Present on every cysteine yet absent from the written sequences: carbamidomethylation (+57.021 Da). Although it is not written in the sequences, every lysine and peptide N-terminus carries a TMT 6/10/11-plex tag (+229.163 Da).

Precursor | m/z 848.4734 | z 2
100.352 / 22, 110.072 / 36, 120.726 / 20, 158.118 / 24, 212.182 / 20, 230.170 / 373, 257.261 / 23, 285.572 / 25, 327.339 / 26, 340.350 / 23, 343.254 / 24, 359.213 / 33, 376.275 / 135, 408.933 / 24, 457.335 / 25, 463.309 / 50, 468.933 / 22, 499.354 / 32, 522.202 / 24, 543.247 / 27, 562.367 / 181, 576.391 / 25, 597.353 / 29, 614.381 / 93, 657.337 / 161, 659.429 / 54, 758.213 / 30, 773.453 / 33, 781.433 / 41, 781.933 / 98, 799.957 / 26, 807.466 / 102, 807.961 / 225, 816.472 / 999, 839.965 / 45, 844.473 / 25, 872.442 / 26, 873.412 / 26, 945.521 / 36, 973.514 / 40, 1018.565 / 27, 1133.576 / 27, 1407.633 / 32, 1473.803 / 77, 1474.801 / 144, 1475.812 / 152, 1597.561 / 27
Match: LRDTEEM[Oxidation]LSK - very likely, 90%
Modified residues: oxidation on M7 | Formula: C66[13C]8H128N16[15N]2O24S | Calculated mass: 1694.9279 Da | Share of listed intensity explained: 52% | Cleavages seen: 8 of 9 | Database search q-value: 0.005 | Source protein: Charged multivesicular body protein 4b (Chmp4b, Q9D8B3) | Residues: 29-38 | Observed mass: 1694.932 Da | Order taken from the database: T4-E5
Fragment assignments: 376.275: y1 +K; 463.309: y2 +S; 576.391: y3 +L; 343.254: b1 +L; 499.354: b2 +R; 614.381: b3 +D; 844.473: b5 +TE; 973.514: b6 +E; 659.429: y4-CH4SO; 1018.565: y7-CH4SO; 597.353: b3-NH3; 816.472: a5; 945.521: a6; 230.170: intact tag

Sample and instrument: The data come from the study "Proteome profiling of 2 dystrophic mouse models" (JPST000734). The analysed material came from Mus musculus. Muscle cryosections lysed in SDS, filter-aided digestion with trypsin, TMT10plex labelling, IPG-IEF pH 3.7-4.9 peptide fractionation; nanoLC C18 with DMSO/formic acid gradient, Q Exactive data-dependent top-5 HCD. The sample: strain: C57BL/6 background; material: tibialis anterior muscle; health: mixed: healthy and Duchenne muscular dystrophy models; multiplexed genotypes: wild type, mdx, mdx52 (3 mice each); fraction: IEF fraction 63. Cleaved with trypsin. Instrument: Q Exactive, HCD.